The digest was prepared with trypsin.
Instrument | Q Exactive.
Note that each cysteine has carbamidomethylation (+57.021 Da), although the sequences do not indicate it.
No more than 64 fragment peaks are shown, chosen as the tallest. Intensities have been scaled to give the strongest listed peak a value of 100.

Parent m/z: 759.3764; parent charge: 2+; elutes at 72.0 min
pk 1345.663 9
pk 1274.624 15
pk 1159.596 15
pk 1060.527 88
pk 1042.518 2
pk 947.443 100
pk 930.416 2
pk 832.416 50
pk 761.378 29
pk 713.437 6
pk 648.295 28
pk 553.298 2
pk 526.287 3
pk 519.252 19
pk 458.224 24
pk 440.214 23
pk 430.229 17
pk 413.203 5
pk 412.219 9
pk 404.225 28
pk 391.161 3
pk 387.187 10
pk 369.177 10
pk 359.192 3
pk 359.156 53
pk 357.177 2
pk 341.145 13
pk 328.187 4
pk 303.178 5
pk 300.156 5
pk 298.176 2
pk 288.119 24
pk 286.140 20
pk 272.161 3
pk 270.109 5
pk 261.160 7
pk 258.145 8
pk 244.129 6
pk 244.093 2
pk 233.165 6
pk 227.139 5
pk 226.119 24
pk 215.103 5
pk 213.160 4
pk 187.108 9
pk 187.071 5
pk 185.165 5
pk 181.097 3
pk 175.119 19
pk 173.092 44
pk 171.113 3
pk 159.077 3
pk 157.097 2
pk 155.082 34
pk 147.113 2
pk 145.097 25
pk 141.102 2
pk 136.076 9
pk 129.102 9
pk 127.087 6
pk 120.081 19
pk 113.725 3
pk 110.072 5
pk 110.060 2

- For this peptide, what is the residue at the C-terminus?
  Arginine (R).

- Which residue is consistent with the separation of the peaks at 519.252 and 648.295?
  Spacing 129.043 -> glutamate (E), residue mass 129.043.

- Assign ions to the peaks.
  175.119 is y1 +R; 303.178 is y2 +Q; 404.225 is y3 +T; 519.252 is y4 +D; 648.295 is y5 +E; 761.378 is y6 +L; 832.416 is y7 +A; 947.443 is y8 +D; 1060.527 is y9 +I; 1159.596 is y10 +V; 1274.624 is y11 +D; 1345.663 is y12 +A; 173.092 is b2 +AT; 244.129 is b3 +A; 359.156 is b4 +D; 458.224 is b5 +V; 930.416 is y8-NH3; 1042.518 is y9-H2O; 155.082 is b2-H2O; 226.119 is b3-H2O; 341.145 is b4-H2O; 440.214 is b5-H2O; 553.298 is b6-H2O; 145.097 is a2; 430.229 is a5; 159.077 is int. AD-CO; 185.165 is int. VI-CO; 187.071 is int. AD; 187.108 is int. DV-CO; 213.160 is int. VI; 215.103 is int. DV; 270.109 is int. TAD-H2O; 286.140 is int. ADV; 288.119 is int. TAD; 300.156 is int. IDA; 328.187 is int. DVI; 387.187 is int. TADV

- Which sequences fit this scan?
    ATADVIDALEDTQR, very high

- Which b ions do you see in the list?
  b2, b3, b4 and b5.

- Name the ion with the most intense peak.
  At m/z 947.443 the ion is y8, which denotes the last 8 residues (DALEDTQR), charge 1+.